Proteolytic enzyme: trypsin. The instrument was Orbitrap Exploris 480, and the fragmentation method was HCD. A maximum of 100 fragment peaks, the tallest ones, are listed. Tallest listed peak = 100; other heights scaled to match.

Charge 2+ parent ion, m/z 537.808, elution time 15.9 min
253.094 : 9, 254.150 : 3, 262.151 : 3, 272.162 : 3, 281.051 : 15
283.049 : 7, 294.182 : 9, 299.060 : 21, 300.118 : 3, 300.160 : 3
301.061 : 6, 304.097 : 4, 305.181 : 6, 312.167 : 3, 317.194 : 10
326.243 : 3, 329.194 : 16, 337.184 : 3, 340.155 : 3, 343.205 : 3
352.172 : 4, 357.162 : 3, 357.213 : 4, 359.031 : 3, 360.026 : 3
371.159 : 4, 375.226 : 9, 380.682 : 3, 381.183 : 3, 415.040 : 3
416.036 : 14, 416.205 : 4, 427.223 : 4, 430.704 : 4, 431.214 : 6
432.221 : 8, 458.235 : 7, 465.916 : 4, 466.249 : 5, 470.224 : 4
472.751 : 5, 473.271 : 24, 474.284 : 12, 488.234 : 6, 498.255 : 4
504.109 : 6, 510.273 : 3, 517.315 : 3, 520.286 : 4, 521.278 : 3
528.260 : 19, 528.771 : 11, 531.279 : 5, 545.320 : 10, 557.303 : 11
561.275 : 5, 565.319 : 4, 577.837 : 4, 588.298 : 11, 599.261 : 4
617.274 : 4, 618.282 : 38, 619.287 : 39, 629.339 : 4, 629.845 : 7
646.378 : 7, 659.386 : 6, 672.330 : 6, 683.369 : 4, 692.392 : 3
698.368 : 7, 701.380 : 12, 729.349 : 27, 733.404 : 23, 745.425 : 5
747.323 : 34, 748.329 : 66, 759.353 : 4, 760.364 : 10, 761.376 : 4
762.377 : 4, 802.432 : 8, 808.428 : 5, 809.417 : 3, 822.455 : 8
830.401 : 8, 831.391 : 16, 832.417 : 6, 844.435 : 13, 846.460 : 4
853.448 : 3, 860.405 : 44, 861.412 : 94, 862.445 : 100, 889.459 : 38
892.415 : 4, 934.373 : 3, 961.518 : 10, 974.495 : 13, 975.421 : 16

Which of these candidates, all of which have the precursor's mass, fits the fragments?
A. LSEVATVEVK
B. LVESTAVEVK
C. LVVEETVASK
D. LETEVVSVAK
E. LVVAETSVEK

LVESTAVEVK, choice B. The matched b and y ions number 4 for A, 7 for B, 3 for C, 1 for D and 3 for E.

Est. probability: 0.99
Peak identities:
- 862.445: y8
- 733.404: y7
- 844.435: y8-H2O
- 474.284: y4
- 545.320: y5
- 961.518: y9
- 375.226: y3
- 646.378: y6
- 472.751: y9-NH3 2+
- 357.213: y3-H2O
- 629.339: y6-NH3
Likely also present: VLIEGEDAAR, charge 2, m/z 536.78; its peaks: y3 317.194, b3 326.243, y6 618.282, y7 747.323, y8 860.405